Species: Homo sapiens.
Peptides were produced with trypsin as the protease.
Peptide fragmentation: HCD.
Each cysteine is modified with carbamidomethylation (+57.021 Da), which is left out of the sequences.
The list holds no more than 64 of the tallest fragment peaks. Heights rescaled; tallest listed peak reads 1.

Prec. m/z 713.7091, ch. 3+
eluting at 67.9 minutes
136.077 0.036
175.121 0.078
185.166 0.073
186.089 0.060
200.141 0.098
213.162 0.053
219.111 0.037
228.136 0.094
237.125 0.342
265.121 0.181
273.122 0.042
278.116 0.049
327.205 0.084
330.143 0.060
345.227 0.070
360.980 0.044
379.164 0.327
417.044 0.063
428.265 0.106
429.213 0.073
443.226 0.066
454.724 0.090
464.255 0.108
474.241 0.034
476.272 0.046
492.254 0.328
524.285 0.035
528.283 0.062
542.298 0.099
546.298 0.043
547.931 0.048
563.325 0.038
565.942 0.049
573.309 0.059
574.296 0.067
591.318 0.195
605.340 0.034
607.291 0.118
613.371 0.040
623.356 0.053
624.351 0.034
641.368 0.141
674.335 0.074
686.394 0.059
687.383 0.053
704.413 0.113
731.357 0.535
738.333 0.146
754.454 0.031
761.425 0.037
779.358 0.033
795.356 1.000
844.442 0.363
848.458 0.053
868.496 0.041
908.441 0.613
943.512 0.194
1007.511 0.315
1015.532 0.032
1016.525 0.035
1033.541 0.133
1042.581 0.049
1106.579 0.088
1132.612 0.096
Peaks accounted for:
175.121,y1+
345.227,y3+
607.291,y5+
738.333,y6+
795.356,y7+
908.441,y8+
454.724,y8++
1007.511,y9+
1106.579,y10+
265.121,b2+
379.164,b3+
492.254,b4+
591.318,b5+
761.425,b7+
848.458,b8+
1033.541,b10+
1132.612,b11+
428.265,y4-CH4SO+
674.335,y6-CH4SO+
731.357,y7-CH4SO+
844.442,y8-CH4SO+
943.512,y9-CH4SO+
1042.581,y10-CH4SO+
474.241,b4-H2O+
573.309,b5-H2O+
574.296,b5-NH3+
686.394,b6-H2O+
687.383,b6-NH3+
1015.532,b10-H2O+
237.125,a2+
464.255,a4+
563.325,a5+
185.166,int(IV-CO)
186.089,int(GQ)
200.141,int(NI-CO)
213.162,int(IV)
228.136,int(NI)
273.122,int(SGQ)
278.116,int(YN)
327.205,int(NIV)
330.143,int(GSGQ)
136.077,imm(Y)
Putative peptide: TYNIVLGSGQVVLGMDM(+15.99)GLR - 75%; TYNIVLGSGQVVLGM(+15.99)DMGLR - 25%
Localization is not certain.
Protein: Peptidyl-prolyl cis-trans isomerase FKBP9 (FKBP9, O95302) | Measured neutral mass: 2138.105 Da